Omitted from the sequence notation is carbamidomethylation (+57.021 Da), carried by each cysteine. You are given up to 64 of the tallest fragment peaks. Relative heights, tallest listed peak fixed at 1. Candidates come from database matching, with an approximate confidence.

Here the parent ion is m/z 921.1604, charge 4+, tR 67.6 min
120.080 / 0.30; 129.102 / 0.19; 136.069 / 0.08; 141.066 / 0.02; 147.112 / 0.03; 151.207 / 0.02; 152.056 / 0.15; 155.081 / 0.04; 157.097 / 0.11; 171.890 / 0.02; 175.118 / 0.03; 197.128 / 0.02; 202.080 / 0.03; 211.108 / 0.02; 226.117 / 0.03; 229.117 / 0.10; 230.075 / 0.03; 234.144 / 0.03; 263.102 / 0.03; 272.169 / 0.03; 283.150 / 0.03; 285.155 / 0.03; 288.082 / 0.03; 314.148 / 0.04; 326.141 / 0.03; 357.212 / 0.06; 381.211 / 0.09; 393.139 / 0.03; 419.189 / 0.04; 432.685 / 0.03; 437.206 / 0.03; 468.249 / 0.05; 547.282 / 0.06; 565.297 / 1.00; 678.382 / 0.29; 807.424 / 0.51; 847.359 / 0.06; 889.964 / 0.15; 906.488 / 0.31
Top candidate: VEKDYNDLFDGDDMSNAGDFLNDNAVEIPSFSK
Confidence: 0.90
PTMs: none
Elemental formula: C159H233N39O60S
Monoisotopic mass: 3680.6101 Da
Protein: WD repeat and HMG-box DNA-binding protein 1 (WDHD1, O75717)
Residues the ladder does not order: V1-E2, D4-D7, L8-A25
Fragment ions: immonium F (120.080), y(1)-H2O (129.102), y(1) (147.112), SN internal (202.080), b(2)-H2O (211.108), y(4)-NH3++ (226.117), b(2) (229.117), ND internal (230.075), y(2) (234.144), FD internal (263.102), y(5)++ (283.150), NAV internal (285.155), DGD internal (288.082), b(3) (357.212), y(3) (381.211), DYN internal (393.139), PSFS internal (419.189), b(7)++ (432.685), y(4) (468.249), y(5)-H2O (547.282), y(5) (565.297), y(6) (678.382), y(7) (807.424), b(7)-NH3 (847.359), y(8) (906.488)

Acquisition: Sample from Homo sapiens. Experimental condition: material: cancer cell line. enzyme=trypsin. Instrument used: Q Exactive Plus.